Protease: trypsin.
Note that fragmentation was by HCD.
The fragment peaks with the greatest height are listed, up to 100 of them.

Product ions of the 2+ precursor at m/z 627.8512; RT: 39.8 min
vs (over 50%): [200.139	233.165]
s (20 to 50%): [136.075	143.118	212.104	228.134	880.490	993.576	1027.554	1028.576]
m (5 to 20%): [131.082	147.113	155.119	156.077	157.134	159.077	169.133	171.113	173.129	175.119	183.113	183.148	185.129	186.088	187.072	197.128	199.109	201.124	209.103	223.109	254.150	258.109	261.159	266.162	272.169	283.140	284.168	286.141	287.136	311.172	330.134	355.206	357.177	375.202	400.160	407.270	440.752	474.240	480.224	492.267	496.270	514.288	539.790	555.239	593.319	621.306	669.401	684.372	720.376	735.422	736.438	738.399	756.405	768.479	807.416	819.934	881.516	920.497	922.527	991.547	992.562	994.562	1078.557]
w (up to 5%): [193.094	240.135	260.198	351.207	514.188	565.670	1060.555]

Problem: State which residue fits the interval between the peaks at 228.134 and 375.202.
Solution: The interval measures 147.068 and matches phenylalanine (F), residue mass 147.068.

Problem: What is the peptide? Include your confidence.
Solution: NIFPVNYFIK
Confidence in the match: firm
Also possible: nothing close

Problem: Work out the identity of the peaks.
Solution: 136.075 (immonium Y) | 147.113 (y1+) | 200.139 (a2+) | 228.134 (b2+) | 260.198 (y2+) | 311.172 (int(PVN)) | 375.202 (b3+) | 407.270 (y3+) | 440.752 (y7++) | 514.288 (y8++) | 621.306 (int(PVNYF)) | 684.372 (y5+) | 880.490 (y7+) | 1027.554 (y8+)

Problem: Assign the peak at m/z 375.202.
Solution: m/z 375.202: b3+, the first 3 residues (NIF), charge 1+.

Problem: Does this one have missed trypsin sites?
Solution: None were missed.

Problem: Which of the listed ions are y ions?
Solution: y1, y2, y3, y5, y7 and y8.